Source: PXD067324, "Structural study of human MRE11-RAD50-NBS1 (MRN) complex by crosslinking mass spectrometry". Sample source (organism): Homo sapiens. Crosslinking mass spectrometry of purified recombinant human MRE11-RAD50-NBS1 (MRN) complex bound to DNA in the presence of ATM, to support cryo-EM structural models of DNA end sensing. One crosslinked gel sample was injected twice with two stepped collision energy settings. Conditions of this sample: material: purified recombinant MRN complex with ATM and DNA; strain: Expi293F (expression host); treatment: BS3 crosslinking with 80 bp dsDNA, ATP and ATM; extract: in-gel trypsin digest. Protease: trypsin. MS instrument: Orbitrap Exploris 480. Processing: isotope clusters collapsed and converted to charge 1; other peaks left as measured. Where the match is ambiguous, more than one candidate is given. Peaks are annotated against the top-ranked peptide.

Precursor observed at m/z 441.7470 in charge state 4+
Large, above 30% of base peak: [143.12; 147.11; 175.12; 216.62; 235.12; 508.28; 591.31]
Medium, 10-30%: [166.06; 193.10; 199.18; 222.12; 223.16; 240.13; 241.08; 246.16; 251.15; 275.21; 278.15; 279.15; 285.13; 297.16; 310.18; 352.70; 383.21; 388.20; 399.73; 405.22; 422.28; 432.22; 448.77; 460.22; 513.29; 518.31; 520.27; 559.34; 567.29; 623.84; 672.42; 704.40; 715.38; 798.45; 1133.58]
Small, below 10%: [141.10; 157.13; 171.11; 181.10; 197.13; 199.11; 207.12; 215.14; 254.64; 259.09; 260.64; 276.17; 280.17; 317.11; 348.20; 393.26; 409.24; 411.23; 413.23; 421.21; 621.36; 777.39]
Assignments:
175.12,y_1
246.16,y_2
383.21,y_3
520.27,y_4
260.64,y_4²⁺
591.31,y_5
704.40,y_6
352.70,y_6²⁺
409.24,y_7²⁺
1133.58,y_11
567.29,y_11²⁺
623.84,y_12²⁺
171.11,b_1
405.22,b_3
518.31,b_4
143.12,a_1
317.11,int. GGSD
348.20,int. PHI
Likeliest peptide: (+57.02)-LPHIIGGSDLIAHHAR 55%; LPH(+57.02)IIGGSDLIAHHAR 30%
The peaks do not settle the modification site.
Protein: Nibrin (NBN, O60934); Residues: 699-714; Precursor neutral mass: 1762.959 Da